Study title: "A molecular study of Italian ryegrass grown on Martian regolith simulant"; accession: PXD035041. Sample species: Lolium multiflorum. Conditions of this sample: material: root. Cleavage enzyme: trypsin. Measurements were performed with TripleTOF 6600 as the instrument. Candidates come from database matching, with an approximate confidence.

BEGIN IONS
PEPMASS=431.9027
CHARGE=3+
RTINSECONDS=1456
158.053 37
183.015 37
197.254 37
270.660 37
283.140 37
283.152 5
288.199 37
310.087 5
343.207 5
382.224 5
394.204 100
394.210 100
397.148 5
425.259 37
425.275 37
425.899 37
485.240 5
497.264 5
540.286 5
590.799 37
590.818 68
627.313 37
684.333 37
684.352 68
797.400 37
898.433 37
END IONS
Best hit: LPNATLGSDHLR 0.99
Calculated mass: 1292.6837 Da
Intensity explained: 54%
From protein: L-ascorbate peroxidase (QYE76_038501, A0AAD8T926)
Position in protein: 132-143
Taxon: Lolium multiflorum
Identified fragments:
internal PNA	283.140
y2+	288.199
y11+++	394.204
y3+	425.259
precursor-H2O+++	425.899
y9++	485.240
b5+	497.264
y4+	540.286
y11++	590.799
y5+	627.313
y6+	684.352
y7+	797.400
y8+	898.433